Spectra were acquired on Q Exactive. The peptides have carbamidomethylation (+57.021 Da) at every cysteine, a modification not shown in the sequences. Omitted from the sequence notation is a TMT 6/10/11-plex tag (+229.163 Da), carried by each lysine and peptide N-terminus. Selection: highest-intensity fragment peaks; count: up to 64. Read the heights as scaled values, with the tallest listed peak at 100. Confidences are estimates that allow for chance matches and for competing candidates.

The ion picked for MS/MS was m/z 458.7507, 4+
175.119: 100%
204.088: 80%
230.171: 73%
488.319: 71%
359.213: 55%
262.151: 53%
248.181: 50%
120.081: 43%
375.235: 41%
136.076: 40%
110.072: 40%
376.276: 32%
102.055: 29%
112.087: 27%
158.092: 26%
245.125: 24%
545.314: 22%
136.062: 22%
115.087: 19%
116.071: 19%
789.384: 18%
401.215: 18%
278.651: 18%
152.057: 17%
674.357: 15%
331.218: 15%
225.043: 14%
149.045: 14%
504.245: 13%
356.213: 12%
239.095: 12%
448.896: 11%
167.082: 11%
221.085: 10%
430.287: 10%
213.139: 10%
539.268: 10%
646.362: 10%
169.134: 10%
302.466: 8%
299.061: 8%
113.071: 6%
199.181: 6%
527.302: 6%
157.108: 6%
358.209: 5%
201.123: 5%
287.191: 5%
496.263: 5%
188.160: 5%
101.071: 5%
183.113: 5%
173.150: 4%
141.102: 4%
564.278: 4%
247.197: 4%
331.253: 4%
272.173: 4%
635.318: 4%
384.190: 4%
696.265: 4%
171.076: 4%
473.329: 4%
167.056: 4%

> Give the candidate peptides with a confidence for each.
EVSEDRRQDLLSR
Probability correct: 99%

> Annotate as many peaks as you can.
101.071 [imm(Q)] | 102.055 [imm(E)] | 112.087 [imm(R-17)] | 157.108 [y1-18] | 158.092 [y1-17] | 175.119 [y1] | 230.171 [tag ion] | 245.125 [y2-17] | 262.151 [y2] | 331.218 [a1] | 358.209 [y3-17] | 359.213 [b1] | 375.235 [y3] | 430.287 [a2] | 448.896 [b9(3+)] | 488.319 [y4] | 527.302 [b3-18] | 545.314 [b3] | 646.362 [a4] | 674.357 [b4] | 789.384 [b5]

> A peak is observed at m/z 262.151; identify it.
The peak at m/z 262.151 comes from y2, that is, the last 2 residues (SR), charge 1+.

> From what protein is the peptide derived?
Epiplakin (EPPK1, P58107), residues 2462 to 2474.

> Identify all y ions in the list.
y1, y2, y3 and y4.

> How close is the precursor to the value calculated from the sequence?
The error is -0.8 ppm relative to the theoretical m/z of 458.7510.